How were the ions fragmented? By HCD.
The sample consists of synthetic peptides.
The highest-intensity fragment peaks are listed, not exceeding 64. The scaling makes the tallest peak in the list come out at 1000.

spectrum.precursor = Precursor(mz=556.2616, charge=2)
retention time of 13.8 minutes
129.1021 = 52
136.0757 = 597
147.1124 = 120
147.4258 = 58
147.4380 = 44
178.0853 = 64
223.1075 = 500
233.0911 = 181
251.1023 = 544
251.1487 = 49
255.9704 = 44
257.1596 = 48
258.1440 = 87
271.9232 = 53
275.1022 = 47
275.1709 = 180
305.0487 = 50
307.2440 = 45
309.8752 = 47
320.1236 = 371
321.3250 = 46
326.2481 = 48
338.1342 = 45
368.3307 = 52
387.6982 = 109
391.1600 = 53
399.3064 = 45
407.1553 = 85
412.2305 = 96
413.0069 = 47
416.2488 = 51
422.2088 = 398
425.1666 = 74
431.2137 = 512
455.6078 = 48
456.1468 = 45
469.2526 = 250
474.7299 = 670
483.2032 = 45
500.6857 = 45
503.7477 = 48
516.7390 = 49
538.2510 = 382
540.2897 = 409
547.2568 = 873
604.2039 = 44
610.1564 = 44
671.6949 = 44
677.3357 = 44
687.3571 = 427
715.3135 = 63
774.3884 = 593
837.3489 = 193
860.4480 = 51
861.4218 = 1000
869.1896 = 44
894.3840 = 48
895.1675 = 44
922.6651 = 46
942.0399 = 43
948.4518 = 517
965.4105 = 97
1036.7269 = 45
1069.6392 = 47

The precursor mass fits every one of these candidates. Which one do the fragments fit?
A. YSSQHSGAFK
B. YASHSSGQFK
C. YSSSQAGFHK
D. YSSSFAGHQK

It is D, YSSSFAGHQK.

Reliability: confident
What each peak is: 129.10 -> y1-H2O, 136.08 -> Y immonium, 147.11 -> y1, 223.11 -> a2, 233.09 -> b2-H2O, 251.10 -> b2, 257.16 -> y2-H2O, 258.14 -> y2-NH3, 275.17 -> y2, 320.12 -> b3-H2O, 338.13 -> b3, 387.70 -> y7^2, 407.16 -> b4-H2O, 412.23 -> y3, 422.21 -> y8-H2O^2, 425.17 -> b4, 431.21 -> y8^2, 469.25 -> y4, 474.73 -> y9^2, 540.29 -> y5, 547.26 -> precursor-H2O^2, 687.36 -> y6, 774.39 -> y7, 837.35 -> b8, 861.42 -> y8, 948.45 -> y9, 965.41 -> b9